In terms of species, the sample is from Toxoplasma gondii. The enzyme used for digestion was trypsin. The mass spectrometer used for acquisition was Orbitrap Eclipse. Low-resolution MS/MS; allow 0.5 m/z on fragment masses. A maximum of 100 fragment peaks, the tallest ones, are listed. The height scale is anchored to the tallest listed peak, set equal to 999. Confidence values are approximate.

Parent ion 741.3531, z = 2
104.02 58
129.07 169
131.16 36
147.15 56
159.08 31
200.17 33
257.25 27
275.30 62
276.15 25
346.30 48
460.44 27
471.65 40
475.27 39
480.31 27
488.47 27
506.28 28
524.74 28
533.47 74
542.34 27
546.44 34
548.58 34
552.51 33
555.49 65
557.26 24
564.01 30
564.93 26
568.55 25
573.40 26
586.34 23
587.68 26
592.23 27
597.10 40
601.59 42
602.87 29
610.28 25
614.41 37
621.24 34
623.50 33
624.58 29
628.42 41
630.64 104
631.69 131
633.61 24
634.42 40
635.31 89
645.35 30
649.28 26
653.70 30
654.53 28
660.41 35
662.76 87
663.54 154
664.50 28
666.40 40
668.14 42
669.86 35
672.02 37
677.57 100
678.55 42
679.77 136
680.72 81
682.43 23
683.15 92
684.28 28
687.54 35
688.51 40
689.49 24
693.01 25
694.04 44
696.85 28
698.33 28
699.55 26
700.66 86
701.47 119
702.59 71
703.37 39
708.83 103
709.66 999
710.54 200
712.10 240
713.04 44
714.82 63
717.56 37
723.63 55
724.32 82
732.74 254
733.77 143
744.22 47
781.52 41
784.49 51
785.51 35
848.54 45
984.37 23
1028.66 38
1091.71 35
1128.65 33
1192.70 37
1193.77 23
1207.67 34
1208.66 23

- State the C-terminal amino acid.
  Lysine, written K.

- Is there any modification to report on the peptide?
  Yes, it carries oxidation on M7.

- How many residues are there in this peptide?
  Peptide length = 13 residues.

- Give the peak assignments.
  {"104.02": "Imm-M", "129.07": "y1-H2O", "131.16": "a2", "147.15": "y1", "159.08": "b2", "257.25": "y2-H2O", "275.30": "y2", "346.30": "y3", "475.27": "y4", "506.28": "b5", "586.34": "y5-H2O", "634.42": "b6", "662.76": "y11++", "701.47": "y6", "702.59": "y6 isotope", "848.54": "y7", "1192.70": "y10", "1193.77": "y10 isotope"}

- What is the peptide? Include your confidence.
  SAMTDKM(+15.99)PEEAKK, high, 99%

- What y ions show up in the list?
  y1, y2, y3, y4, y6, y7, y10 and y11.

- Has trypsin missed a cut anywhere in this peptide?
  Cleavage was missed after K6 and K12, for a total of 2.

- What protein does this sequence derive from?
  3-oxoacyl-[acyl-carrier-protein] reductase (TGME49_217740, A0A125YUN8), residues 316 to 328.

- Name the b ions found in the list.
  b2, b5 and b6.